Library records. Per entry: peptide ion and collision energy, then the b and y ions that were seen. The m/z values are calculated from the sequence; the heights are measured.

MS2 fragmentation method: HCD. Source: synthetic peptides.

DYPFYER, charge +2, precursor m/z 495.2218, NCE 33
BEGIN PEAKS
(175.119, 33) (y1)
(279.098, 4) (b2)
(304.162, 5) (y2)
(356.177, 47) (y5++)
(467.225, 41) (y3)
(614.293, 75) (y4)
(711.346, 100) (y5)
END PEAKS

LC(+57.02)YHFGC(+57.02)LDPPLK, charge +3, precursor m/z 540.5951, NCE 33
BEGIN PEAKS
(147.113, 22) (y1)
(227.655, 2) (y4++)
(260.197, 5) (y2)
(274.122, 7) (b2)
(357.250, 16) (y3)
(454.302, 100) (y4)
(469.686, 2) (b7++)
(569.329, 3) (y5)
(574.244, 4) (b4)
(583.742, 3) (b9++)
(592.300, 4) (y10++)
(673.832, 2) (y11++)
(682.413, 1) (y6)
(721.313, 1) (b5)
(753.847, 4) (y12++)
(778.334, 2) (b6)
(842.444, 2) (y7)
(899.466, 7) (y8)
(938.365, 6) (b7)
(1046.534, 10) (y9)
(1166.476, 2) (b9)
END PEAKS

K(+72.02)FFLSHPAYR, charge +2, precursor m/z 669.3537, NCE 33
BEGIN PEAKS
(175.119, 36) (y1)
(322.169, 6) (y5++)
(338.182, 10) (y2)
(348.192, 54) (b2)
(365.685, 5) (y6++)
(409.219, 5) (y3)
(422.227, 6) (y7++)
(495.260, 60) (b3)
(495.761, 12) (y8++)
(506.272, 90) (y4)
(569.296, 6) (y9++)
(608.344, 3) (b4)
(643.331, 38) (y5)
(730.363, 91) (y6)
(832.435, 4) (b6)
(843.447, 56) (y7)
(990.516, 100) (y8)
(1137.584, 31) (y9)
END PEAKS

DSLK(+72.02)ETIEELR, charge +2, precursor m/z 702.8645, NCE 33
BEGIN PEAKS
(175.119, 27) (y1)
(203.066, 6) (b2)
(288.203, 14) (y2)
(316.150, 5) (b3)
(417.246, 11) (y3)
(516.266, 4) (b4)
(545.293, 6) (y8++)
(546.288, 16) (y4)
(659.372, 15) (y5)
(760.420, 50) (y6)
(889.463, 100) (y7)
(1089.579, 50) (y8)
(1202.663, 4) (y9)
END PEAKS

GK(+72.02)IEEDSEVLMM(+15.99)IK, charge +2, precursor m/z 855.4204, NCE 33
BEGIN PEAKS
(147.113, 11) (y1)
(258.145, 100) (b2)
(260.197, 5) (y2)
(371.229, 17) (b3)
(407.232, 20) (y3)
(500.271, 5) (b4)
(538.273, 14) (y4)
(651.357, 19) (y5)
(966.500, 11) (y8)
(1081.527, 13) (y9)
(1210.569, 14) (y10)
(1339.612, 19) (y11)
(1452.696, 10) (y12)
END PEAKS

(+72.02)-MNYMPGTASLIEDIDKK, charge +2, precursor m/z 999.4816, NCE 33
BEGIN PEAKS
(147.113, 6) (y1)
(275.208, 18) (y2)
(390.235, 13) (y3)
(503.319, 8) (y4)
(618.346, 11) (y5)
(693.877, 9) (y13++)
(747.388, 17) (y6)
(860.472, 12) (y7)
(973.556, 5) (y8)
(1060.589, 18) (y9)
(1131.626, 9) (y10)
(1232.673, 5) (y11)
(1289.695, 9) (y12)
(1386.747, 100) (y13)
END PEAKS

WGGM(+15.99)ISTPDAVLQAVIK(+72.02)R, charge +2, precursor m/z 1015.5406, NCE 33
BEGIN PEAKS
(175.119, 31) (y1)
(301.130, 12) (b3)
(375.235, 6) (y2)
(448.165, 20) (b4)
(488.319, 9) (y3)
(561.249, 12) (b5)
(658.425, 13) (y5)
(786.483, 10) (y6)
(899.567, 14) (y7)
(1069.673, 17) (y9)
(1281.753, 100) (y11)
(1382.800, 17) (y12)
(1469.832, 34) (y13)
(1582.916, 7) (y14)
END PEAKS

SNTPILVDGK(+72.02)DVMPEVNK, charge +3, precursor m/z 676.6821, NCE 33
BEGIN PEAKS
(147.113, 16) (y1)
(202.082, 27) (b2)
(261.156, 29) (y2)
(293.663, 11) (y5++)
(303.130, 14) (b3)
(359.184, 2) (y6++)
(360.224, 20) (y3)
(400.183, 3) (b4)
(489.267, 5) (y4)
(513.267, 5) (b5)
(549.295, 4) (b10++)
(586.320, 100) (y5)
(626.351, 6) (b6)
(717.360, 39) (y6)
(725.419, 7) (b7)
(816.428, 12) (y7)
(931.455, 35) (y8)
(1188.593, 5) (y10)
(1212.611, 3) (b11)
(1303.620, 6) (y11)
(1402.688, 2) (y12)
END PEAKS

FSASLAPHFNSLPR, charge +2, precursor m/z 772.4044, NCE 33
BEGIN PEAKS
(175.119, 5) (y1)
(235.108, 6) (b2)
(272.172, 5) (y2)
(306.145, 3) (b3)
(385.256, 2) (y3)
(393.177, 4) (b4)
(435.733, 14) (y7++)
(472.288, 2) (y4)
(484.259, 20) (y8++)
(519.778, 5) (y9++)
(577.298, 2) (b6)
(586.331, 6) (y5)
(619.836, 3) (y11++)
(655.354, 3) (y12++)
(698.870, 2) (y13++)
(733.399, 16) (y6)
(811.410, 2) (b8)
(870.458, 8) (y7)
(967.511, 100) (y8)
(1038.548, 30) (y9)
(1151.632, 9) (y10)
(1238.664, 8) (y11)
(1309.701, 5) (y12)
END PEAKS

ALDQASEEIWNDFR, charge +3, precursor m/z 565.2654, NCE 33
BEGIN PEAKS
(175.119, 28) (y1)
(185.128, 14) (b2)
(300.155, 6) (b3)
(322.187, 100) (y2)
(428.214, 8) (b4)
(437.214, 17) (y3)
(499.251, 7) (b5)
(551.257, 57) (y4)
(586.283, 4) (b6)
(715.326, 3) (b7)
(737.337, 95) (y5)
(844.368, 11) (b8)
(850.421, 13) (y6)
(979.463, 6) (y7)
(1108.506, 3) (y8)
(1195.538, 5) (y9)
(1266.575, 3) (y10)
END PEAKS

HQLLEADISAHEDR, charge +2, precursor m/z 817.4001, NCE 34
BEGIN PEAKS
(175.119, 50) (y1)
(266.125, 100) (b2)
(290.146, 17) (y2)
(379.209, 27) (b3)
(419.188, 3) (y3)
(492.293, 10) (b4)
(556.247, 9) (y4)
(621.336, 7) (b5)
(692.373, 4) (b6)
(714.317, 14) (y6)
(807.400, 6) (b7)
(827.401, 45) (y7)
(920.484, 3) (b8)
(942.428, 24) (y8)
(1013.465, 43) (y9)
(1142.507, 46) (y10)
(1255.591, 59) (y11)
(1368.675, 88) (y12)
(1496.734, 15) (y13)
END PEAKS